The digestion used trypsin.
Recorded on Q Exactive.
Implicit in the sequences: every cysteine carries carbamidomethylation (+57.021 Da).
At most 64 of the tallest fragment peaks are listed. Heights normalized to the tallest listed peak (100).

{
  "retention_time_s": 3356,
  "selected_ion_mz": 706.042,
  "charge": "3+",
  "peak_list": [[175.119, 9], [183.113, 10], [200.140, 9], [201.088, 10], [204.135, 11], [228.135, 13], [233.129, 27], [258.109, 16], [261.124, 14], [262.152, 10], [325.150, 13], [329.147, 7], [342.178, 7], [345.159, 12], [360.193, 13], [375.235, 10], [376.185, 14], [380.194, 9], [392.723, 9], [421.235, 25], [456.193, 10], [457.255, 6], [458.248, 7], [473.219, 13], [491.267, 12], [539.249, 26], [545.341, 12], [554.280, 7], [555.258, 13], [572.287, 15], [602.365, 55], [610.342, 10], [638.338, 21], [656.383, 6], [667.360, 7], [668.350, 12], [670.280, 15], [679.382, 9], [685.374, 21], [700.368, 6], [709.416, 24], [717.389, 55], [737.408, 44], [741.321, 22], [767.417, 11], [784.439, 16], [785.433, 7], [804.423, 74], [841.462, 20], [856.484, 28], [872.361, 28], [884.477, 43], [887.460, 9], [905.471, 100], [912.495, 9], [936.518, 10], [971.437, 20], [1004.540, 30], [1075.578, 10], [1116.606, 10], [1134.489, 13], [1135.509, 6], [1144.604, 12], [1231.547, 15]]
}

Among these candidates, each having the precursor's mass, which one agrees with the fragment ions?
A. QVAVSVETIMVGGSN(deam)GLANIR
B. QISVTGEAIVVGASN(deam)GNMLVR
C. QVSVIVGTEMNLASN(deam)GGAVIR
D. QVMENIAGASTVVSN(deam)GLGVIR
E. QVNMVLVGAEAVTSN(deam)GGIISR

Best fit: E

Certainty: high, 99%
Fragment matches: 905.47: y9, 804.42: y8, 717.39: y7, 602.37: y6, 1004.54: y10, 685.37: b6, 638.34: y13++, 841.46: b8, 258.11: internal GAE, 784.44: b7, 572.29: b5, 325.15: b3-NH3, 555.26: b5-NH3, 228.14: b2, 473.22: b4, 668.35: b6-NH3, 345.16: internal VNM, 545.34: y5, 767.42: b7-NH3, 456.19: b4-NH3, 375.24: y3, 1075.58: y11, 201.09: internal AE, 262.15: y2, 175.12: y1, 912.50: b9, 887.46: y9-H2O, 200.14: a2, 329.15: internal GAEA, 342.18: b3, 667.36: b6-H2O, 554.28: b5-H2O, 700.37: precursor-NH3+++